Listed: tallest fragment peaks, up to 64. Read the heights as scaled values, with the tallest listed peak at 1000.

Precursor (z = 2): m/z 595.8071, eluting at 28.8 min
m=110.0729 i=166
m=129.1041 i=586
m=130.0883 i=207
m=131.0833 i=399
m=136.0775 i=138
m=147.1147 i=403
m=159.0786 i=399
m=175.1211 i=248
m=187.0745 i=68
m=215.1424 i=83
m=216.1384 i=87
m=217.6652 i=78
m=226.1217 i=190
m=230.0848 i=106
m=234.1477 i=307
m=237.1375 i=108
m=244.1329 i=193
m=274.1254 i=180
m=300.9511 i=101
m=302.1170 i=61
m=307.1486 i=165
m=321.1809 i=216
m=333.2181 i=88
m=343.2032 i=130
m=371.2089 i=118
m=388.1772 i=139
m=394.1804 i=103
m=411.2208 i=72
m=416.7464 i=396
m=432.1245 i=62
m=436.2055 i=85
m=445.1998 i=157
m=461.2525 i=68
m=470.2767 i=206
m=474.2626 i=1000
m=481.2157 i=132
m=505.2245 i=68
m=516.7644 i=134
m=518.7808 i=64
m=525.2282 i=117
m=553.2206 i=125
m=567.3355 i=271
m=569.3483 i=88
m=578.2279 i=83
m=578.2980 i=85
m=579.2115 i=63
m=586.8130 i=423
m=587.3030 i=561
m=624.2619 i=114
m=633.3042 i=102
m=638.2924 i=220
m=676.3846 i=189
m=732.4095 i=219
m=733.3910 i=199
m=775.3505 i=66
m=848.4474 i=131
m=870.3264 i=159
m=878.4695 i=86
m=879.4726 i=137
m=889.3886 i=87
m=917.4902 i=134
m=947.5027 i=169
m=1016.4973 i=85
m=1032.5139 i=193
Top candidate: SANGQYVHVSK at M+1 [0.90]; alternatively QDDRPYLQR [0.05]
More than one sequence is compatible with the scan.
Monoisotopic mass: 1188.5887 Da | Backbone bonds with an ion: 8 of 10 | Order taken from the database: S1-A2, G4-Q5
Labelled peaks for the first candidate:
immonium H: 110.0729
y1-H2O: 129.1041
y1-NH3: 130.0883
a2: 131.0833
immonium Y: 136.0775
y1: 147.1147
b2: 159.0786
y2-H2O: 216.1384
y2: 234.1477
y3: 333.2181
y4: 470.2767
y5: 569.3483
y6: 732.4095
y8: 917.4902

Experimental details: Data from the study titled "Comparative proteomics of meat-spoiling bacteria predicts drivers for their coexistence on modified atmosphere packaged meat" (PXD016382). Sample conditions: material: bacterial cells; medium: meat simulation medium; time: exponential growth phase. Cleavage enzyme: trypsin. Fragmentation: HCD; instrument: Q Exactive HF-X.